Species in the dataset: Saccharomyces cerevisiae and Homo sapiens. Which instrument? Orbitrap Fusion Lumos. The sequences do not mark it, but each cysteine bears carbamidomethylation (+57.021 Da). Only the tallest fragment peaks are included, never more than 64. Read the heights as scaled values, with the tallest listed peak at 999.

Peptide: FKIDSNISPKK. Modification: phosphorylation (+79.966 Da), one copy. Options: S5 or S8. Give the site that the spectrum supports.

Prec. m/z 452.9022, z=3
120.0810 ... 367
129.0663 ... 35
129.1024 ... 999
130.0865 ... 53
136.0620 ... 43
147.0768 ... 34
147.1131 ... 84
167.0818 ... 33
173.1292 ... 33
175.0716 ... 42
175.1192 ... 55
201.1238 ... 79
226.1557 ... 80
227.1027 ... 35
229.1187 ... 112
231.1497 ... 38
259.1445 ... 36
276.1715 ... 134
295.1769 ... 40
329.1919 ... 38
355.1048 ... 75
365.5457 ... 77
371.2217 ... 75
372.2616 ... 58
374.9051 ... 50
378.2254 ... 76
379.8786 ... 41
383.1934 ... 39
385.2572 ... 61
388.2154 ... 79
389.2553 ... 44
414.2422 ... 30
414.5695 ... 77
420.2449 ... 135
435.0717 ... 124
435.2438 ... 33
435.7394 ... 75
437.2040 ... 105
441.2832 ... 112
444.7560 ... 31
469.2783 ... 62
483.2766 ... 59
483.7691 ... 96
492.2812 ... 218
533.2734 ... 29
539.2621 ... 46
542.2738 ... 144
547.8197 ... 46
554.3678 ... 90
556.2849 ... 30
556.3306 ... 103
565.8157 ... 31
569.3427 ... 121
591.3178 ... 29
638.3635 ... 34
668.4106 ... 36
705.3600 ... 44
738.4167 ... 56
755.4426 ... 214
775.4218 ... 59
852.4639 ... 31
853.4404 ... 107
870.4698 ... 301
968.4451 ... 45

Ion(s) y4+ at 539.2621, b5+ at 591.3178 and b6+ at 705.3600: match for S8, no match for S5. The peptide is FKIDSNIS(ph)PKK, with the modification on S8.

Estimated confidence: 99%
Peak assignments:
  120.0810 immonium F
  129.1024 y1-H2O+
  130.0865 y1-NH3+
  147.1131 y1+
  201.1238 internal-ID-CO
  226.1557 internal-PK
  229.1187 internal-ID
  259.1445 b2-NH3+
  276.1715 b2+
  372.2616 y3+
  378.2254 y7-H3PO4++
  389.2553 b3+
  420.2449 precursor-H3PO4+++
  435.7394 y8-H3PO4++
  441.2832 y4-H3PO4+
  492.2812 y9-H3PO4++
  539.2621 y4+
  554.3678 y5-H3PO4+
  556.3306 y10-H3PO4++
  591.3178 b5+
  668.4106 y6-H3PO4+
  705.3600 b6+
  755.4426 y7-H3PO4+
  870.4698 y8-H3PO4+
  968.4451 y8+